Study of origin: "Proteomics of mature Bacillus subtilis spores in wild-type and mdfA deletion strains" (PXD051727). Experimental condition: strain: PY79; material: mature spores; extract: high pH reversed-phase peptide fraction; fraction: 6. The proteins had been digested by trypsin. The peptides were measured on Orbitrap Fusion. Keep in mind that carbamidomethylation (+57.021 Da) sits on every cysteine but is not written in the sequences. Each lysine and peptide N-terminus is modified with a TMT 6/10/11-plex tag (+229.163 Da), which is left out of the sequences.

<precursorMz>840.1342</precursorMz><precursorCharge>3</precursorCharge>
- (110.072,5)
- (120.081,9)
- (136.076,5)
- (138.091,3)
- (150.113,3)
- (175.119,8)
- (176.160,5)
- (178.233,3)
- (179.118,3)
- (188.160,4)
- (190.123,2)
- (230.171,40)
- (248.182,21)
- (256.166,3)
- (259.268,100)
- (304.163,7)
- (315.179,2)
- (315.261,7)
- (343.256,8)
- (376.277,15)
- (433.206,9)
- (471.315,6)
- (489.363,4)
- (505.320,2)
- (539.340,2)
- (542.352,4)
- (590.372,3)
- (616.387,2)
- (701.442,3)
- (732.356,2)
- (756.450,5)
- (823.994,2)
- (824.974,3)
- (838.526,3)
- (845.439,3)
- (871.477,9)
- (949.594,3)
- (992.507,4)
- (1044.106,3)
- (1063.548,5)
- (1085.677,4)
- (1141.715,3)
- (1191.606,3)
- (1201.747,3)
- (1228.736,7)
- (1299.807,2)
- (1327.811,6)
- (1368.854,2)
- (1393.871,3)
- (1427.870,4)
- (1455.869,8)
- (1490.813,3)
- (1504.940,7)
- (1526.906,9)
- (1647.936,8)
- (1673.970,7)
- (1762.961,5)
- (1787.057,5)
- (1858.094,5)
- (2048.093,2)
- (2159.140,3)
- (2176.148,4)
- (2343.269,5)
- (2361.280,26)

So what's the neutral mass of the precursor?
Using (m/z − 1.00728) × 3, the mass is 2517.381 Da.

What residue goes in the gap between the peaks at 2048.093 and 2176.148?
The gap amounts to 128.055; the matching residue is glutamine (Q) at residue mass 128.059.

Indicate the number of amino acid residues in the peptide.
18 residues in total.

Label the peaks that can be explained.
175.119: y1
304.163: y2
433.206: y3
732.356: y6
845.439: y7
992.507: y8
1063.548: y9
1191.606: y10
1647.936: y12
1762.961: y13
2048.093: y16
2176.148: y17
343.256: b1
471.315: b2
542.352: b3
756.450: b5
871.477: b6
1228.736: b7
1327.811: b8
1455.869: b9
1526.906: b10
1673.970: b11
1787.057: b12
1858.094: b13
2159.140: y17-NH3
315.261: a1
1299.807: a8
1427.870: a9
120.081: immonium F
230.171: cleaved tag

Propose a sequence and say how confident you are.
1. IQAVDDKVQAFLALDEER [0.99]

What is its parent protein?
Glutamyl-tRNA(Gln) amidotransferase subunit A (gatA, O06491), residues 33 to 50.

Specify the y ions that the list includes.
y1, y2, y3, y6, y7, y8, y9, y10, y12, y13, y16 and y17.

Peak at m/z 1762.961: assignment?
Ion y13 is the peak at m/z 1762.961: the last 13 residues (DKVQAFLALDEER), charge 1+.

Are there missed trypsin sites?
1, namely after K7.